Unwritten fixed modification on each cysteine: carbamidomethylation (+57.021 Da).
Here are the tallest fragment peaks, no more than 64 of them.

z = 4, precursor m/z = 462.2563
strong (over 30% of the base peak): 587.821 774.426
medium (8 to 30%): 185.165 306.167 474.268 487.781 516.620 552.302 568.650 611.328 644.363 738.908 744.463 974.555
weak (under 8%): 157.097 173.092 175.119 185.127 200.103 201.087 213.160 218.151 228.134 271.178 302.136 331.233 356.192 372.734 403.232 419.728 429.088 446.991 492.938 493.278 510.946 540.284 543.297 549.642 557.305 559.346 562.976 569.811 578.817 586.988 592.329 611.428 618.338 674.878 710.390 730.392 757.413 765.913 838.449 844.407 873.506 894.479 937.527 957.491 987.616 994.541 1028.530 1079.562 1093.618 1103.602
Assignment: AAGVAQLRPGNTVHAVER
Reliability: 0.99
Alternative assignments: none in contention
Elemental formula: C78H132N28O24
Precursor error: -0.5 ppm
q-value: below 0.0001
Protein's organism: Ferrimicrobium acidiphilum
Measured neutral mass: 1844.996 Da
Order not fixed by the main ion series: L7-R8, P9-T12, V16-E17
Peak labels: 175.119 = y1+, 403.232 = y3+, 474.268 = y4+, 611.328 = y5+, 306.167 = y5++, 710.390 = y6+, 1079.562 = y10+, 540.284 = y10++, 674.878 = y12++, 738.908 = y13++, 492.938 = y13+++, 774.426 = y14++, 516.620 = y14+++, 549.642 = y15+++, 568.650 = y16+++, 592.329 = y17+++, 200.103 = b3+, 730.392 = y13-NH3++, 765.913 = y14-NH3++, 228.134 = internal AGV, 356.192 = internal GVAQ
Another precursor seems to contribute: VIAETEGKVELAK, charge 3, m/z 462.93; its peaks: 213.160 = b2+, 218.151 = y2+, 331.233 = y3+, 559.346 = y5+, 744.463 = y7+, 873.506 = y8+, 974.555 = y9+, 1103.602 = y10+

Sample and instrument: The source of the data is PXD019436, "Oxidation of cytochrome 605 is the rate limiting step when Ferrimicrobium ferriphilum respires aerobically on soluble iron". The sample originates from Ferrimicrobium acidiphilum DSM 19497. Sample details: strain: DSM 19497; material: cells. The protein sample was treated with trypsin for digestion. The mass spectrometer used was Orbitrap Fusion, with HCD as the fragmentation method.